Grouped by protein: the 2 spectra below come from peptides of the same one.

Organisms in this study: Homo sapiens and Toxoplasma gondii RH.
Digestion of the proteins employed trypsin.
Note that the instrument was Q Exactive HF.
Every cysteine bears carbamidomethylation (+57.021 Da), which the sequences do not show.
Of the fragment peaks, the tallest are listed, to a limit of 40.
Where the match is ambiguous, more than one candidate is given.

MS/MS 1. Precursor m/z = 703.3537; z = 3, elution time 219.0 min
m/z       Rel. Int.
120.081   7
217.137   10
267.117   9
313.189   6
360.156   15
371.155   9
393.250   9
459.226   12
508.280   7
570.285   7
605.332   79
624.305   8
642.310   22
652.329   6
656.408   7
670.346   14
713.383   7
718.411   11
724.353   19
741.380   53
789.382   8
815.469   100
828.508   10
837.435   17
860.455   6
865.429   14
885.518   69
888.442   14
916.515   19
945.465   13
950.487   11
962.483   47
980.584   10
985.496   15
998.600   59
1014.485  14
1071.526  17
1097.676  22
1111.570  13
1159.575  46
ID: VPGTDSLAFGSCTPLPDFVK (0.98)
Marked peaks: 120.081: Imm-F, 360.156: internal-PDF, 371.155: internal-PGTD, 393.250: y3, 459.226: internal-PDFV, 508.280: y4, 605.332: y5, 652.329: b7-H2O, 670.346: b7, 713.383: a8, 718.411: y6, 741.380: b8, 815.469: y7, 860.455: a9, 888.442: b9, 916.515: y8, 945.465: b10, 1014.485: b11-H2O

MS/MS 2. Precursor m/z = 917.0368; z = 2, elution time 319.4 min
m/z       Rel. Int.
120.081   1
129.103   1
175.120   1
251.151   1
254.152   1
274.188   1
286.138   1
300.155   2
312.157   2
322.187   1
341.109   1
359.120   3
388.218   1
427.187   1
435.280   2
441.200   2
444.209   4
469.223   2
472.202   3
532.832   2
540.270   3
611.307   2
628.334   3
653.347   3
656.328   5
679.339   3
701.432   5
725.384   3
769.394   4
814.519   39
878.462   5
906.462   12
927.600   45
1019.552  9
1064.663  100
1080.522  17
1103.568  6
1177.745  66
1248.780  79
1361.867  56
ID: GDEGILALHILTAQLIR (0.99)
Marked peaks: 175.120: y1, 251.151: internal-LH, 300.155: internal-EGI, 322.187: internal-ALH, 341.109: b4-H2O, 359.120: b4, 444.209: a5, 472.202: b5, 532.832: y9 2+, 628.334: a7, 656.328: b7, 701.432: y6, 814.519: y7, 906.462: b9, 927.600: y8, 1019.552: b10, 1064.663: y9, 1177.745: y10, 1248.780: y11, 1361.867: y12

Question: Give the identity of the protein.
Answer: Polymorphic pseudokinase ROP5 (ROP5, F2YGR7, Toxoplasma gondii).

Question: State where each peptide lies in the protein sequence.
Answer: GDEGILALHILTAQLIR (359-375), VPGTDSLAFGSCTPLPDFVK (481-500).

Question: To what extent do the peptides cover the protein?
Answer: Covered residues: 37/549 (7%).